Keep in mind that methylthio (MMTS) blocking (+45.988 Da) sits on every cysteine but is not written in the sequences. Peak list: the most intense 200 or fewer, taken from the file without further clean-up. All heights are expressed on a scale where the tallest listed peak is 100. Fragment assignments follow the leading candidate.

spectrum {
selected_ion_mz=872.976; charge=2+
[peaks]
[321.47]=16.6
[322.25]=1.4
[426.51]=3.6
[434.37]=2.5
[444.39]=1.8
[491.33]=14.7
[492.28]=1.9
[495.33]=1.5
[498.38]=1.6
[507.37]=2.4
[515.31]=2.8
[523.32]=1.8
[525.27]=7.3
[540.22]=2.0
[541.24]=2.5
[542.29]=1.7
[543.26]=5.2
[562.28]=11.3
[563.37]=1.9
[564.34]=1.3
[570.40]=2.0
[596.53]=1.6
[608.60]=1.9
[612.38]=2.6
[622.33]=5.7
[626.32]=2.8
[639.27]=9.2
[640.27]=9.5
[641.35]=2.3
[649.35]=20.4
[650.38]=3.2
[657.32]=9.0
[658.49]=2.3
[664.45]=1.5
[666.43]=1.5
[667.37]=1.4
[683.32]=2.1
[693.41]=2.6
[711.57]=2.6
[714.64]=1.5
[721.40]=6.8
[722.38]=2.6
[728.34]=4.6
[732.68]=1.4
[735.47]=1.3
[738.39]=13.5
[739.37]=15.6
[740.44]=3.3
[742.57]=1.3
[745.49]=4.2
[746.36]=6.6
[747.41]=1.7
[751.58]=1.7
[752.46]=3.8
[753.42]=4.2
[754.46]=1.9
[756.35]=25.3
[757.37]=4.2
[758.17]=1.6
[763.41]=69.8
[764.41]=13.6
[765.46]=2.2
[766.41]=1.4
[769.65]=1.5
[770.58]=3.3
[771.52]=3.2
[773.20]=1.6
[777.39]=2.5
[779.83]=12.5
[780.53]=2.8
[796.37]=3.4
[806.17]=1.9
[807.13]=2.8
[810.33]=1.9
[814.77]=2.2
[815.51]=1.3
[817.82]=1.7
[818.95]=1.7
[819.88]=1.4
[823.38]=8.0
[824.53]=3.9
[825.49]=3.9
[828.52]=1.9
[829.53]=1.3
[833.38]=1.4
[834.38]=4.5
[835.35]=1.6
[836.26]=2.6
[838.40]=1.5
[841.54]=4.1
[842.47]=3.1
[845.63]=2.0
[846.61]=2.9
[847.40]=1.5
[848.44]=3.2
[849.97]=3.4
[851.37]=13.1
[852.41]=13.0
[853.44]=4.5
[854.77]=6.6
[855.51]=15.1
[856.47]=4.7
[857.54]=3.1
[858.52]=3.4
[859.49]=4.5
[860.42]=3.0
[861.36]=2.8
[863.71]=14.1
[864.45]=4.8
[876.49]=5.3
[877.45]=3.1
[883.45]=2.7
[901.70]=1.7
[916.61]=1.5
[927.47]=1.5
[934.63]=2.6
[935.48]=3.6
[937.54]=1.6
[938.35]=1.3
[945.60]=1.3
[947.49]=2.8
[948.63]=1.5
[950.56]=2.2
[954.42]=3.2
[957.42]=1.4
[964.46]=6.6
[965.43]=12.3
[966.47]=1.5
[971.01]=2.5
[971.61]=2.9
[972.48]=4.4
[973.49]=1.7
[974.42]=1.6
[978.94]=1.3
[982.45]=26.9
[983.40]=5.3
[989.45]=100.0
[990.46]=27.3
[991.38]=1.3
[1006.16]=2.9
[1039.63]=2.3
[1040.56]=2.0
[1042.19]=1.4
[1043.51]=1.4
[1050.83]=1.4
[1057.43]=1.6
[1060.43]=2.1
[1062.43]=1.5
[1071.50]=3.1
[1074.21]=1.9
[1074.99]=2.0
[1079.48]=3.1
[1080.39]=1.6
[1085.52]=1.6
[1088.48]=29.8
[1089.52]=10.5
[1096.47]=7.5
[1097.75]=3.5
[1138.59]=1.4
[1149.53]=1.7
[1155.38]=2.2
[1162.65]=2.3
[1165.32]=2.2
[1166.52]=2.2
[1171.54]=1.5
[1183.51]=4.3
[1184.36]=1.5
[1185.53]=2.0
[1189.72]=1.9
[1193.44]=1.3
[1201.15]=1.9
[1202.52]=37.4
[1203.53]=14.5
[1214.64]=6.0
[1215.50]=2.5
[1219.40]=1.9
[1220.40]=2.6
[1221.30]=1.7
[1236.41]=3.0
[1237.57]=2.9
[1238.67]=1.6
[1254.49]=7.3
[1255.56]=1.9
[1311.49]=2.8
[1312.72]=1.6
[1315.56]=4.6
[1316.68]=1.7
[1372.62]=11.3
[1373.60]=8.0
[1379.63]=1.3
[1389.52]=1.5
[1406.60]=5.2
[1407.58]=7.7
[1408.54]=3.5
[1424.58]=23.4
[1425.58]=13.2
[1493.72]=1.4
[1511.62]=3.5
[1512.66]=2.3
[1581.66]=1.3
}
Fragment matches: 491.33 y5, 562.28 y6, 649.35 y7, 763.41 y8, 876.49 y9, 989.45 y10, 1088.48 y11, 1202.52 y12, 1372.62 y14, 779.83 y16²⁺, 543.26 b6, 657.32 b7, 756.35 b8, 982.45 b10, 1096.47 b11, 1183.51 b12, 1254.49 b13, 1311.49 b14, 1424.58 b15, 1511.62 b16, 972.48 y10-NH3, 1071.50 y11-NH3, 525.27 b6-H2O, 639.27 b7-H2O, 640.27 b7-NH3, 738.39 b8-H2O, 739.37 b8-NH3, 851.37 b9-H2O, 964.46 b10-H2O, 965.43 b10-NH3, 1079.48 b11-NH3, 1406.60 b15-H2O, 1407.58 b15-NH3, 515.31 a6, 728.34 a8, 863.71 precursor-H2O²⁺, 492.28 y5 13C, 563.37 y6 13C, 641.35 b7-NH3 13C, 650.38 y7 13C, 740.44 b8-NH3 13C, 757.37 b8 13C, 764.41 y8 13C, 877.45 y9 13C, 966.47 b10-NH3 13C, 973.49 y10-NH3 13C, 983.40 b10 13C, 990.46 y10 13C, 1080.39 b11-NH3 13C, 1089.52 y11 13C, 1184.36 b12 13C, 1203.53 y12 13C, 1255.56 b13 13C, 1373.60 y14 13C, 1408.54 b15-NH3 13C, 1425.58 b15 13C, 1512.66 b16 13C
Peptide: VSGEGLNVLINSAGISSK
Confidence in the match: confident
Monoisotopic mass: 1743.9367 Da
Matched intensity: 64%
Bonds covered: 13 of 17
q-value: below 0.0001
Protein: C-factor (BEMITA_LOCUS12832, A0A9P0ANV5)
Protein's organism: Bemisia tabaci
Precursor neutral mass: 1743.937 Da
Stretches of unproven order: V1-S2, G3-E4, G5-L6, S17-K18

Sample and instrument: Source organism: Bemisia tabaci. Sample details: material: whole adult insects; medium: cotton seedlings. Protease: trypsin. Recorded on LTQ Orbitrap Velos. MS2 resolution: low (0.5 m/z tolerance).